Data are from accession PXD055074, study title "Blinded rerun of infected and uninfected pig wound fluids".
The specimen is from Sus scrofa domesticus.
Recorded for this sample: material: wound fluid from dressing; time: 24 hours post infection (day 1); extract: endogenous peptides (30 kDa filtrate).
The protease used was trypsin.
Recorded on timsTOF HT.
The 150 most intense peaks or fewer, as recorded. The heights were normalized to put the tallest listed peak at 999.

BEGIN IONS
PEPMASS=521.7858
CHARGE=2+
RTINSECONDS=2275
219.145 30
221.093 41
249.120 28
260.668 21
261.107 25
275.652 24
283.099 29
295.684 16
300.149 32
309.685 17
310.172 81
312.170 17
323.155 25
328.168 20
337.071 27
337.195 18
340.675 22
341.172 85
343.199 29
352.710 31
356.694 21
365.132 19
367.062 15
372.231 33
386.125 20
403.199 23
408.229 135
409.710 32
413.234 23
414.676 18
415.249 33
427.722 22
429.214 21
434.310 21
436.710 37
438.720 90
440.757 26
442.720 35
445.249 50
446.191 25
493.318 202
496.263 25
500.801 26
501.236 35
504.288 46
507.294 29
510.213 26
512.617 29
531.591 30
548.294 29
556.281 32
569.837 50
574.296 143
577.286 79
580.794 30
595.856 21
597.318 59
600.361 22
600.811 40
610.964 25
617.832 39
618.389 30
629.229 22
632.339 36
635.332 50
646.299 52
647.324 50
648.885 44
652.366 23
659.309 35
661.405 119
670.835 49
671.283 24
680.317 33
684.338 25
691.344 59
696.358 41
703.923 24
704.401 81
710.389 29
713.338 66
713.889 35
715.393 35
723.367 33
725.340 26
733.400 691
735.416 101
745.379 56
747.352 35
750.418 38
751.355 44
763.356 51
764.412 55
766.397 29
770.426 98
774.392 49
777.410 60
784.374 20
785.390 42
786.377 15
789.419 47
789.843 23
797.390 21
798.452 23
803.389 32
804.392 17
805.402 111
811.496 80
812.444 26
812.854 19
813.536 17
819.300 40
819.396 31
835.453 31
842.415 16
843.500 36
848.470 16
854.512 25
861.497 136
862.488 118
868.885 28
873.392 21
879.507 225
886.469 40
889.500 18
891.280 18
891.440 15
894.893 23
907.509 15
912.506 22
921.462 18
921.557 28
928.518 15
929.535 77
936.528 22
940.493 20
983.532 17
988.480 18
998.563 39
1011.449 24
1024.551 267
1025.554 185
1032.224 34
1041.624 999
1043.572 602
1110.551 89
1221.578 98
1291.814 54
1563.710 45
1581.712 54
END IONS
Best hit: RPPGLPDKY
Estimated confidence: 95%
Monoisotopic mass: 1041.5607 Da
Error: -3.5 ppm
Explained intensity: 15%
Backbone bonds with an ion: 6 of 8
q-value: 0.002
Observed mass: 1041.557 Da
Specificity: one end was not made by the enzyme
Order taken from the database: P3-G4, L5-P6
Assigned peaks: {"733.400": "b7", "861.497": "b8", "408.229": "b4", "310.172": "y2", "635.332": "y5", "789.419": "y7", "504.288": "b5-NH3", "886.469": "y8", "843.500": "b8-H2O", "715.393": "b7-H2O", "600.361": "b6-H2O", "309.685": "b6(2+)"}